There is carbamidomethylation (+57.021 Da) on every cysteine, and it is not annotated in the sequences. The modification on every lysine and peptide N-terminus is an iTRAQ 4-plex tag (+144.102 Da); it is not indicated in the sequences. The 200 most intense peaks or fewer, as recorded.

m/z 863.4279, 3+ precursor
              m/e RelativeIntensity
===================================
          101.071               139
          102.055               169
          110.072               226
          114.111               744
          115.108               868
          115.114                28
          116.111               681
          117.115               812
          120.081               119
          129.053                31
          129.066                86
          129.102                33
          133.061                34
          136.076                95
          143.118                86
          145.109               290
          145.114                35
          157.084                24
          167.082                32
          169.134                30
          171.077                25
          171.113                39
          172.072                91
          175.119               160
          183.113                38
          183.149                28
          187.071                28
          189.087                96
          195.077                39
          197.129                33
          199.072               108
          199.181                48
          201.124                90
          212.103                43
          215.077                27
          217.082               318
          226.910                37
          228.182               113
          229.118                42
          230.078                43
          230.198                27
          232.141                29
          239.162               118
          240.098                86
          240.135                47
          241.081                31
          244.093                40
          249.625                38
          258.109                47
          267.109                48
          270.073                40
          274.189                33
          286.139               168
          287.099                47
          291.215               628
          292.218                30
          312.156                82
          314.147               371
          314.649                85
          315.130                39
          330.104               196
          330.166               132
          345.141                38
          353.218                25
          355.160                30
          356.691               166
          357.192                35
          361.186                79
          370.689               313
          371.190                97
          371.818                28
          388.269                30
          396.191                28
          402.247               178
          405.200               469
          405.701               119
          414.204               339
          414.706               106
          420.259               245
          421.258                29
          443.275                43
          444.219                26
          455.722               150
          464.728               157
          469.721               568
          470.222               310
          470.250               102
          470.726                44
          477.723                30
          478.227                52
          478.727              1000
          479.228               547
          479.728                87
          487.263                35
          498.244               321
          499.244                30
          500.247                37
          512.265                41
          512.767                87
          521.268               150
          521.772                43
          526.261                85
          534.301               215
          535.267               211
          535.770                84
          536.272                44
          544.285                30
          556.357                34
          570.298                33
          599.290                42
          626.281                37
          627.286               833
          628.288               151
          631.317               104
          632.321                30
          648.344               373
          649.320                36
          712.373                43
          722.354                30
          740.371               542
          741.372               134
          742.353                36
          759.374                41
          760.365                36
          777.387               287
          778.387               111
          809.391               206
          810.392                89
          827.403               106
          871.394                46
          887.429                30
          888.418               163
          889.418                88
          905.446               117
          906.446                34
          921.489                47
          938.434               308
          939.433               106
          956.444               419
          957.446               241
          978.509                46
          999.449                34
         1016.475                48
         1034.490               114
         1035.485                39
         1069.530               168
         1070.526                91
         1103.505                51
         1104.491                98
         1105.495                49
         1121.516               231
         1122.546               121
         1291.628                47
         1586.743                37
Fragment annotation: 291.215 -> y1 | 420.259 -> y2 | 534.301 -> y3 | 648.344 -> y4 | 777.387 -> y5 | 905.446 -> y6 | 1034.490 -> y7 | 1121.516 -> y8 | 1291.628 -> y10 | 232.141 -> b1 | 361.186 -> b2 | 498.244 -> b3 | 249.625 -> b3^2+ | 627.286 -> b4 | 314.147 -> b4^2+ | 740.371 -> b5 | 370.689 -> b5^2+ | 827.403 -> b6 | 414.204 -> b6^2+ | 956.444 -> b7 | 478.727 -> b7^2+ | 1069.530 -> b8 | 535.267 -> b8^2+ | 649.320 -> b10^2+ | 274.189 -> y1-NH3 | 402.247 -> y2-H2O | 631.317 -> y4-NH3 | 759.374 -> y5-H2O | 887.429 -> y6-H2O | 888.418 -> y6-NH3 | 444.219 -> y6-H2O^2+ | 1016.475 -> y7-H2O | 1103.505 -> y8-H2O | 1104.491 -> y8-NH3 | 722.354 -> b5-H2O | 809.391 -> b6-H2O | 405.200 -> b6-H2O^2+ | 938.434 -> b7-H2O | 469.721 -> b7-H2O^2+ | 526.261 -> b8-H2O^2+ | 470.250 -> a3 | 599.290 -> a4 | 712.373 -> a5 | 143.118 -> internal GL-CO | 171.113 -> internal GL | 183.113 -> internal IS-H2O | 189.087 -> internal SE-CO | 199.072 -> internal SE-H2O | 201.124 -> internal IS | 217.082 -> internal SE | 229.118 -> internal ID | 240.098 -> internal EQ-H2O | 244.093 -> internal EN | 258.109 -> internal EQ | 267.109 -> internal EH | 286.139 -> internal IDG | 312.156 -> internal EIS-H2O | 330.166 -> internal EIS | 345.141 -> internal SEQ | 101.071 -> Imm-Q | 102.055 -> Imm-E | 110.072 -> Imm-H | 145.109 -> intact tag | 114.111 -> reporter | 115.108 -> reporter | 115.114 -> reporter | 116.111 -> reporter | 117.115 -> reporter | 292.218 -> y1 isotope | 314.649 -> b4^2+ isotope | 371.190 -> b5^2+ isotope | 405.701 -> b6-H2O^2+ isotope | 414.706 -> b6^2+ isotope | 421.258 -> y2 isotope | 470.222 -> b7-H2O^2+ isotope | 470.726 -> b7-H2O^2+ 2nd isotope | 479.228 -> b7^2+ isotope | 479.728 -> b7^2+ 2nd isotope | 499.244 -> b3 isotope | 535.770 -> b8^2+ isotope | 536.272 -> b8^2+ 2nd isotope | 628.288 -> b4 isotope | 632.321 -> y4-NH3 isotope | 741.372 -> b5 isotope | 778.387 -> y5 isotope | 810.392 -> b6-H2O isotope | 889.418 -> y6-NH3 isotope | 906.446 -> y6 isotope | 939.433 -> b7-H2O isotope | 957.446 -> b7 isotope | 1035.485 -> y7 isotope | 1070.526 -> b8 isotope | 1105.495 -> y8-NH3 isotope
Leading candidate: SEHEISEIIDGLSEQENNEK
Chance of being right: 99%
Modifications: only the fixed ones; Molecular formula: C102[13C]6H174N28[15N]2O43; Calculated monoisotopic mass: 2587.2493 Da; Mass error: +4.9 ppm; Cleavages seen: 17 of 19; Taxon: Mus musculus

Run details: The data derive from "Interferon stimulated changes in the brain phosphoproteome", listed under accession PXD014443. The sample was sourced from Mus musculus. Protease for the digest: trypsin. Instrument for these spectra: Q Exactive.